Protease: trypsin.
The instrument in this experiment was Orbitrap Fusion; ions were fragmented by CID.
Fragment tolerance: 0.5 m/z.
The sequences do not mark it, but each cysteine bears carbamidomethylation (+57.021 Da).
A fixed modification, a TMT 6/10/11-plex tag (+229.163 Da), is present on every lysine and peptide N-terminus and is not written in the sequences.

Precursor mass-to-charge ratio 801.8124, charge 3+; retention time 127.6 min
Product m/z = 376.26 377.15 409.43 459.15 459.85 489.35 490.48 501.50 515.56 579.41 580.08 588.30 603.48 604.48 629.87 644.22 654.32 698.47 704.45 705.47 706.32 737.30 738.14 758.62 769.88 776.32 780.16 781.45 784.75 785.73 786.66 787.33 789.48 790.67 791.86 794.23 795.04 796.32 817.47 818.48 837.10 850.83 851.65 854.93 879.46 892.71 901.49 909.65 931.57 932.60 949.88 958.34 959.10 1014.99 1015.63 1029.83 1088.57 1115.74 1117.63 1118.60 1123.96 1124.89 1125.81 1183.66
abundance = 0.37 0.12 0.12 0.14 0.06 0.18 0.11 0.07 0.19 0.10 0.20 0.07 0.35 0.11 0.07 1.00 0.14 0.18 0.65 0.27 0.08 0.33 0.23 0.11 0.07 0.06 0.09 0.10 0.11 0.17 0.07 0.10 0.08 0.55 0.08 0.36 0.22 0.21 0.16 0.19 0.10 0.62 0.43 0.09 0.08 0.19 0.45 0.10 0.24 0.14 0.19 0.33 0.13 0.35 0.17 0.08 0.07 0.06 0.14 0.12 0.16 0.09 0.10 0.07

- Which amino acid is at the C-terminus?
  K, that is, lysine.

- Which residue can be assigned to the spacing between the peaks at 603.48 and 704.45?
  Observed 100.97, residue mass 101.05, matched to threonine (T).

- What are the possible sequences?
  TKEVIQEWNLTNIK [0.99]

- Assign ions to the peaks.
  376.26 [y1], 377.15 [y1 isotope], 409.43 [b3 2+ or y5 2+], 489.35 [y2], 515.56 [b5 2+], 579.41 [b6 2+], 603.48 [y3], 604.48 [y3 isotope], 644.22 [b7 2+], 704.45 [y4], 705.47 [y4 isotope], 737.30 [b8 2+], 789.48 [a3], 794.23 [y11 2+ or b9 2+], 817.47 [b3 or y5], 850.83 [b10 2+], 901.49 [b11 2+], 931.57 [y6], 932.60 [y6 isotope], 958.34 [b12 2+], 1014.99 [b13 2+], 1117.63 [y7], 1118.60 [y7 isotope]